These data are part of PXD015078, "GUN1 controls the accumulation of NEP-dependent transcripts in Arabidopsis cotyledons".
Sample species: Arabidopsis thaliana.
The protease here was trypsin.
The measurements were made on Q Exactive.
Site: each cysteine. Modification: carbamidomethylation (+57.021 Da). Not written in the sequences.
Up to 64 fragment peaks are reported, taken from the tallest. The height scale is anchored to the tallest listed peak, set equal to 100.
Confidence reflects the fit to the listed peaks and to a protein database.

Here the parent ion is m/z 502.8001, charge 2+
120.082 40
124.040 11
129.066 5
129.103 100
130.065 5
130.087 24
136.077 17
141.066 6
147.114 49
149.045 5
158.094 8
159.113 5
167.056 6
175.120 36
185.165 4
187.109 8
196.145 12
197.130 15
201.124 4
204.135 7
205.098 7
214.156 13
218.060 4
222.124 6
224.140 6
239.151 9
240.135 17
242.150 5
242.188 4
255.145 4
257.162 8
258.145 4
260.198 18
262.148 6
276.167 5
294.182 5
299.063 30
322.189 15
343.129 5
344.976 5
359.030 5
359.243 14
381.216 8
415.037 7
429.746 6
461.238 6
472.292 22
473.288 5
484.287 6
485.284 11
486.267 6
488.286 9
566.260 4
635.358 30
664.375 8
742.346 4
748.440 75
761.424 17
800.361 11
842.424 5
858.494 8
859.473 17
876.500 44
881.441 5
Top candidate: KQLFEALR (confidence 99%)
Modified residues: none; Calculated monoisotopic mass: 1003.5815 Da; Error: +4.2 ppm; Backbone bonds with an ion: 6 of 7; Observed mass: 1003.586 Da
Peaks accounted for: [(175.120, "y(1) +R"), (359.243, "y(3) +AL"), (488.286, "y(4) +E"), (635.358, "y(5) +F"), (748.440, "y(6) +L"), (876.500, "y(7) +Q"), (257.162, "b(2) +KQ"), (158.094, "y(1)-NH3"), (858.494, "y(7)-H2O"), (859.473, "y(7)-NH3"), (429.746, "y(7)-H2O++"), (239.151, "b(2)-H2O"), (240.135, "b(2)-NH3"), (120.082, "imm(F)")]